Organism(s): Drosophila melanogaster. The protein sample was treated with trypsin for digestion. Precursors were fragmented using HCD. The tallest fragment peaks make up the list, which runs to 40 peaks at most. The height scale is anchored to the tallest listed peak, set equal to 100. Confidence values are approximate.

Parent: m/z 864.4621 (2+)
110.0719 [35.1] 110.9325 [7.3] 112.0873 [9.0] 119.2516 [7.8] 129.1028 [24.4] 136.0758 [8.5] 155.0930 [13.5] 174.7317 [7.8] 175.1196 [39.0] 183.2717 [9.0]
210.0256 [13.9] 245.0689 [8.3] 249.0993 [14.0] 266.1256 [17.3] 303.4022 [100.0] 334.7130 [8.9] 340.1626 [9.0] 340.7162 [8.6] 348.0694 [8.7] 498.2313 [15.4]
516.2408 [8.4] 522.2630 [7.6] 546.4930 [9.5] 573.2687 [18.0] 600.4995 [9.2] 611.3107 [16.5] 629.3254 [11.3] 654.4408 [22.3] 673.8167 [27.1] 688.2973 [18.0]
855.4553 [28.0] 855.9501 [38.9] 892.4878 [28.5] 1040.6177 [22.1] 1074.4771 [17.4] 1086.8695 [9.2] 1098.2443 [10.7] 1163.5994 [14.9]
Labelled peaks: y1 at 175.1196, y5 at 654.4408, y9 at 1040.6177, b5 at 573.2687, b6 at 688.2973, b10 at 1074.4771, p-18^2 at 855.4553, p-17^2 at 855.9501, Imm-R-17 at 112.0873
Proposed peptide: KPMTDDVTGEPLIRR
Conf.: probable, 90%
Other candidates: n/a
PTMs: none
Calculated mass: 1726.9036 Da
Error: +3.5 ppm
Cleavages seen: 4 of 14
Measured neutral mass: 1726.910 Da